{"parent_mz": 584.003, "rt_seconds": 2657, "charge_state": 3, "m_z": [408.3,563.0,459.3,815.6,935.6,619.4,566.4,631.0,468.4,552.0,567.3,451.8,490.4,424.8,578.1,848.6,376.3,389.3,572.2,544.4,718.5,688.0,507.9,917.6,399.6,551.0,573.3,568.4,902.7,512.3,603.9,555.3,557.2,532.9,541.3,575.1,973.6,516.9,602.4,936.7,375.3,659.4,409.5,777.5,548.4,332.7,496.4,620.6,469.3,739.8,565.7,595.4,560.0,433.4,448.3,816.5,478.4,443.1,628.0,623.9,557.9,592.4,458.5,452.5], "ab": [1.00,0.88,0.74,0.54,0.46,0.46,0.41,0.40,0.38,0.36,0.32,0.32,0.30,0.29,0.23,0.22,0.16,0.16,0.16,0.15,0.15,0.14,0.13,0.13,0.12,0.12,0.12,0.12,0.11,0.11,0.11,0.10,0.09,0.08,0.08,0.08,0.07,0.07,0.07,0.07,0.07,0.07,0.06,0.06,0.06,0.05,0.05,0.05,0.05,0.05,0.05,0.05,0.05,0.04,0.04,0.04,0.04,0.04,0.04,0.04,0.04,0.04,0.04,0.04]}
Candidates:
#1 (tmt)-EHAPLASPVENK(tmt) (0.99)
Chemical formula: C72[13C]8H130N18[15N]2O23 | Calculated mass: 1748.9827 Da | Matched intensity: 58% | Bond coverage: 10 of 11 | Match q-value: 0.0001 | Order not fixed by the main ion series: E1-H2
Marked peaks:
y1 376.3
y2 490.4
y3 619.4
y4 718.5
y5 815.6
y5^2 408.3
y6 902.7
y6^2 451.8
y7 973.6
y9^2 592.4
y10^2 628.0
b2 496.4
b4^2 332.7
b5 777.5
b5^2 389.3
b6 848.6
b6^2 424.8
b7 935.6
b8^2 516.9
b9^2 566.4
b10^2 631.0
y3-17 602.4
b7-18 917.6
b8-18^2 507.9
b7^2 or a2 468.4
precursor-18^3 578.1
y3 isotope 620.6
y5 isotope 816.5
b7 isotope 936.7

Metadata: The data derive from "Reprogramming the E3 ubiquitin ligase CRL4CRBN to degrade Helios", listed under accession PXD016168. Taxon: Homo sapiens. Sample details: run type: fraction series; strain: Jurkat; material: cells; health: T-cell acute lymphoblastic leukemia cell line; time: 4 hours; tmt channels: vehicle (DMSO) x3, ALV1 1 µM, ALV2 1 µM; fraction: 19. Proteolysis: trypsin. MS instrument: Orbitrap Fusion Lumos | fragmentation: CID. MS2 resolution: low (0.5 m/z tolerance).